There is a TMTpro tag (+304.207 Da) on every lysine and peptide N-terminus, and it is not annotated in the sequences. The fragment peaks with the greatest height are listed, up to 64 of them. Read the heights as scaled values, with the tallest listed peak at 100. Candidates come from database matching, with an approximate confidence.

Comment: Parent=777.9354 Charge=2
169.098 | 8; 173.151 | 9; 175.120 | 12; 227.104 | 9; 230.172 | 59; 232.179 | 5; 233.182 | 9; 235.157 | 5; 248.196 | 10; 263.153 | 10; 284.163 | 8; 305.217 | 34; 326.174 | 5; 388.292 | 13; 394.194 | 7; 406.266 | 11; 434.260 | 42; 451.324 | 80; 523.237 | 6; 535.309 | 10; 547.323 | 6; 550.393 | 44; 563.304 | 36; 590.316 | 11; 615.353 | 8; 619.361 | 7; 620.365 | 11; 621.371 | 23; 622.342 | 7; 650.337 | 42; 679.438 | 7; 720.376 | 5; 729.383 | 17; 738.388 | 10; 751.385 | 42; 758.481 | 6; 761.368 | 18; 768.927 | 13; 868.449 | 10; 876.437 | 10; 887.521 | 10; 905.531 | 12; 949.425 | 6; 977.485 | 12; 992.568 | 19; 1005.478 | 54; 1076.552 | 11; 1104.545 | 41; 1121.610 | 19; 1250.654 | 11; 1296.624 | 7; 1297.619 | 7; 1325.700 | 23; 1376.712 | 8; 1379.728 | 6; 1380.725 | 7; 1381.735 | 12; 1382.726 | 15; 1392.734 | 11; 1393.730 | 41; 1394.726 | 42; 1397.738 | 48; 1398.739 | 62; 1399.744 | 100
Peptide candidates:
1) EESEPEVK, 95%
Modified residues: only the fixed ones | Formula: C55[13C]14H113N11[15N]4O24 | Precursor error: +8.3 ppm | Share of listed intensity explained: 43% | Bond coverage: 6 of 7 | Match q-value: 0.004 | Protein match: Microtubule-associated protein 1A (Map1a, Q9QYR6) | Location: 642-649 | Species: Mus musculus | Measured neutral mass: 1553.856 Da
Marked peaks: 305.22 = intact tag, 326.17 = internal PEV, 406.27 = a1+, 434.26 = b1+, 451.32 = y1+, 535.31 = a2+, 550.39 = y2+, 563.30 = b2+, 622.34 = a3+, 650.34 = b3+, 679.44 = y3+, 758.48 = y4-H2O+, 761.37 = b4-H2O+, 768.93 = parent-H2O++, 876.44 = b5+, 887.52 = y5-H2O+, 905.53 = y5+, 977.49 = a6+, 992.57 = y6+, 1005.48 = b6+, 1076.55 = a7+, 1104.55 = b7+, 1121.61 = y7+

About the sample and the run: Organism: Mus musculus. Experimental condition: run type: fraction series; material: neocortex; fraction: basic pH fraction 20. The proteins had been digested by trypsin. Acquired on Orbitrap Exploris 480 with HCD.